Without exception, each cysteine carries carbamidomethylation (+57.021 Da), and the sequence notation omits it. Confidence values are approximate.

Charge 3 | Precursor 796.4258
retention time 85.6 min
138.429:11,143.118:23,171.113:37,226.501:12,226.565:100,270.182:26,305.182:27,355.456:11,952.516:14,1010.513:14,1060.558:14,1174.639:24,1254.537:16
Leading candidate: VAVVDTGVSFTHPDLQGIFVTGK (uncertain)
Precursor neutral mass: 2386.256 Da
Peak annotations:
138.429:11 = ?,143.118:23 = a2,171.113:37 = b2,226.501:12 = ?,226.565:100 = ?,270.182:26 = b3,305.182:27 = y3,355.456:11 = ?,952.516:14 = y18++,1010.513:14 = ?,1060.558:14 = y10-NH3,1174.639:24 = y11,1254.537:16 = ?

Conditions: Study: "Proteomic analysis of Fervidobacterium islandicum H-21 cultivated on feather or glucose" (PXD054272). Source species: Fervidobacterium islandicum. Recorded for this sample: strain: H-21; genome: CP126499. Peptides were generated by digestion with trypsin. What were the spectra measured on? Orbitrap Exploris 480.